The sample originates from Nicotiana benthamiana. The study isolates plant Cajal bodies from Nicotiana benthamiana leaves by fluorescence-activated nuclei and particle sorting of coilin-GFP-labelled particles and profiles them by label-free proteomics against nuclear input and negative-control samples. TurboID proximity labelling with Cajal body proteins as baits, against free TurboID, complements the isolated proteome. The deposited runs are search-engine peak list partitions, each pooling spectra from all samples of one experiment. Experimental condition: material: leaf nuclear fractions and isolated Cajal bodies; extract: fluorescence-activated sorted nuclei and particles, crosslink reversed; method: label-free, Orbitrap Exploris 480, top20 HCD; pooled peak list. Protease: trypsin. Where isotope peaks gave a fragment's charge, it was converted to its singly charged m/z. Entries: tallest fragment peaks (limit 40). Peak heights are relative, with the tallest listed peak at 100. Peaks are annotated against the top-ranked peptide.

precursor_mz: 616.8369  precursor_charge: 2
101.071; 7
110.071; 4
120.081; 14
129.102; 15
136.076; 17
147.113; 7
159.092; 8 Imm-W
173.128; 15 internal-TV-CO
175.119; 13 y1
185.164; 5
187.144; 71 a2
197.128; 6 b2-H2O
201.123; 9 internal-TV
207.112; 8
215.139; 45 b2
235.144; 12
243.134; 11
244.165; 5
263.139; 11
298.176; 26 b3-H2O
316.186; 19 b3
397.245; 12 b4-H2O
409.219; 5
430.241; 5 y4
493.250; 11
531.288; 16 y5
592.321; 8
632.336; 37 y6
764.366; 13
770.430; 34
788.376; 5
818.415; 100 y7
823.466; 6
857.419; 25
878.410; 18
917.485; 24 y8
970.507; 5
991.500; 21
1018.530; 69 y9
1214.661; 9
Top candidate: TITVWTTASPR [0.99]
Calculated mass: 1231.6561 Da
Matched intensity: 63%
Backbone bonds with an ion: 7 of 10
Order taken from the database: T1-I2, A8-P10